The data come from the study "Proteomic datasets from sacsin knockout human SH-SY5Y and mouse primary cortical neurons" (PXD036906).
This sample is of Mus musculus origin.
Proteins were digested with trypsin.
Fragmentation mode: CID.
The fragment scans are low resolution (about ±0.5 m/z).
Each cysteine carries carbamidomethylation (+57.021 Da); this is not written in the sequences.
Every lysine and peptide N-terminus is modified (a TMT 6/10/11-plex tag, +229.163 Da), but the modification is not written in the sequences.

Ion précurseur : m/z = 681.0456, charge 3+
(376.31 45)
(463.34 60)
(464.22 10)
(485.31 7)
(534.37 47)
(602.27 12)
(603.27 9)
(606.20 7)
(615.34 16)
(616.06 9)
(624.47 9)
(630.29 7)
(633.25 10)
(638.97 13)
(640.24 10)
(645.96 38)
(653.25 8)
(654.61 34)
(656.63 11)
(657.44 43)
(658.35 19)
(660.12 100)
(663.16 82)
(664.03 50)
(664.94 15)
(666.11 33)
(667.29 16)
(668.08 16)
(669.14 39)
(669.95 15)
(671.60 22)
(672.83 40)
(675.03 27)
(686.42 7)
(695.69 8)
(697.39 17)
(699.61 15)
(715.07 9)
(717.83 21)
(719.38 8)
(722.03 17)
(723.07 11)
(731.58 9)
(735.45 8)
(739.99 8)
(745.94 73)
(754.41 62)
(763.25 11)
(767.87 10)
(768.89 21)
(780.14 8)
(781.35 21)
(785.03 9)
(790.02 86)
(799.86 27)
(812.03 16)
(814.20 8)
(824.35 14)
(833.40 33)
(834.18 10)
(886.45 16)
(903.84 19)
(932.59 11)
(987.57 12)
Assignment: LEITSLTNQDYASK (high, 99%)
Modifications: only the fixed ones
Theoretical neutral mass: 2040.1145 Da
Error: +0.2 ppm
Backbone bonds with an ion: 8 of 13
Protein's organism: Mus musculus
Neutral mass: 2040.115 Da
Order not shown by the fragments: L1-T4, S5-L6, N8-Q9
Assignments:
(376.31 45) (y1)
(463.34 60) (y2)
(464.22 10) (y2+i)
(485.31 7) (b7-H2O^2)
(534.37 47) (y3)
(602.27 12) (unassigned)
(603.27 9) (unassigned)
(606.20 7) (unassigned)
(615.34 16) (b9^2)
(616.06 9) (unassigned)
(624.47 9) (unassigned)
(630.29 7) (unassigned)
(633.25 10) (unassigned)
(638.97 13) (unassigned)
(640.24 10) (unassigned)
(645.96 38) (unassigned)
(653.25 8) (unassigned)
(654.61 34) (unassigned)
(656.63 11) (unassigned)
(657.44 43) (unassigned)
(658.35 19) (unassigned)
(660.12 100) (unassigned)
(663.16 82) (unassigned)
(664.03 50) (unassigned)
(664.94 15) (unassigned)
(666.11 33) (unassigned)
(667.29 16) (unassigned)
(668.08 16) (unassigned)
(669.14 39) (unassigned)
(669.95 15) (unassigned)
(671.60 22) (unassigned)
(672.83 40) (b10^2)
(675.03 27) (unassigned)
(686.42 7) (b4)
(695.69 8) (unassigned)
(697.39 17) (y4)
(699.61 15) (unassigned)
(715.07 9) (unassigned)
(717.83 21) (unassigned)
(719.38 8) (unassigned)
(722.03 17) (unassigned)
(723.07 11) (unassigned)
(731.58 9) (unassigned)
(735.45 8) (unassigned)
(739.99 8) (unassigned)
(745.94 73) (unassigned)
(754.41 62) (b11^2)
(763.25 11) (unassigned)
(767.87 10) (unassigned)
(768.89 21) (unassigned)
(780.14 8) (unassigned)
(781.35 21) (unassigned)
(785.03 9) (unassigned)
(790.02 86) (b12^2)
(799.86 27) (unassigned)
(812.03 16) (unassigned)
(814.20 8) (unassigned)
(824.35 14) (unassigned)
(833.40 33) (b13^2)
(834.18 10) (unassigned)
(886.45 16) (b6)
(903.84 19) (unassigned)
(932.59 11) (unassigned)
(987.57 12) (b7)